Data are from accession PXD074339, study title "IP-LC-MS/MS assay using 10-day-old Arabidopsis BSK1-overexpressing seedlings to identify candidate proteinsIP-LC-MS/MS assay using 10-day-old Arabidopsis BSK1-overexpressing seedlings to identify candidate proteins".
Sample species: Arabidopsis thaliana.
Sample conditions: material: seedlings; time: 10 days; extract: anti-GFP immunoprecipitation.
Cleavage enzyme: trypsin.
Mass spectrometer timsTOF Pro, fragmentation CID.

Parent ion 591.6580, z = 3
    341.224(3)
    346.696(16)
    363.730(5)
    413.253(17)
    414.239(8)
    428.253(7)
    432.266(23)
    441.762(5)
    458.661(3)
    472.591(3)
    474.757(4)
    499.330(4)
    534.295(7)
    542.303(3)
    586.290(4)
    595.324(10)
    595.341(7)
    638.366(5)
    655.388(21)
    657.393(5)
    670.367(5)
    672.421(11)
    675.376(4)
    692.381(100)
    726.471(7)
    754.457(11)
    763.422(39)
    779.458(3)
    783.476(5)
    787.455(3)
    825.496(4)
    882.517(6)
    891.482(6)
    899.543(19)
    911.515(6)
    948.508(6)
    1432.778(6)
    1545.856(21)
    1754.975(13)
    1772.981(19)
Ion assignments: y3 = 432.27, y4 = 595.32, y5 = 692.38, y5(2+) = 346.70, y6 = 763.42, y7 = 891.48, y8 = 948.51, y8(2+) = 474.76, y12 = 1432.78, y13 = 1545.86, b3 = 341.22, b5 = 655.39, b6 = 754.46, b7 = 825.50, b7(2+) = 413.25, b8 = 882.52, b8(2+) = 441.76, b5-NH3 = 638.37, int K[Carbamidomethyl]EV = 414.24
ID: NLIK[Carbamidomethyl]EVAGQAPYEKR
Confidence: low
Alternatives: NLIKE[Carbamidomethyl]VAGQAPYEKR, very low
Measured neutral mass: 1771.952 Da